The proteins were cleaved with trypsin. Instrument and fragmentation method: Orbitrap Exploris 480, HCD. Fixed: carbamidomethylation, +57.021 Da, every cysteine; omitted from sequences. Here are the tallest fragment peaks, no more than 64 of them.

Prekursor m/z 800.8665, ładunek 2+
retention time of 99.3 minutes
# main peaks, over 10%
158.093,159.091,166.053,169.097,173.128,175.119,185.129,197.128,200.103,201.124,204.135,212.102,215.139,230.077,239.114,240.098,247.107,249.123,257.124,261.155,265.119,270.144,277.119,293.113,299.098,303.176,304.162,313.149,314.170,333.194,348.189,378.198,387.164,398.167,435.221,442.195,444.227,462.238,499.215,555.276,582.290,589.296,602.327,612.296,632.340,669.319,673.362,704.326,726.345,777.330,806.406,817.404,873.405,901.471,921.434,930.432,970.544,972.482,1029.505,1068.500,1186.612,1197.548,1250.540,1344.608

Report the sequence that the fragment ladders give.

The precursor m/z of 800.8665 at charge 2+ translates to a neutral mass of 1599.718 Da.

With water plus a proton (19.018) as the starting point, the y ladder from the C-terminus reads:
y2 333.194: +314.176 = a gap (could be K + W, in either order)
y3 462.238: +129.044 = E
y5 632.340: +170.102 = a gap (could be A + V, or G + L/I, in either order)
y7 806.406: +174.066 = possibly S + S
y8 921.434: +115.028 = D
y9 1068.500: +147.066 = F
y10 1197.548: +129.048 = E
y11 1344.608: +147.060 = F
Subtracting the last y ion from MH+: 256.12 = possibly Q + Q

That gives (256.12 Da)FEFD(174.066 Da)(170.102 Da)E(314.176 Da); these steps do not settle the rest.

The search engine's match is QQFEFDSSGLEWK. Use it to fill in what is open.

256.12 = QQ (calculated 256.117)
174.066 = SS (calculated 174.064)
170.102 = GL (calculated 170.106)
314.176 = WK (calculated 314.174)
The peptide's calculated mass is 1599.721 Da.

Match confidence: high, 99%
Assigned peaks: Imm-W = 159.09; b2-H2O = 239.11; b2-NH3 = 240.10; b2 = 257.12; y2 = 333.19; b3-NH3 = 387.16; y3-H2O = 444.23; y3 = 462.24; y5 = 632.34; b6-H2O = 777.33; y7 = 806.41; y8 = 921.43; y9 = 1068.50; y10 = 1197.55; b11-H2O = 1250.54; y11 = 1344.61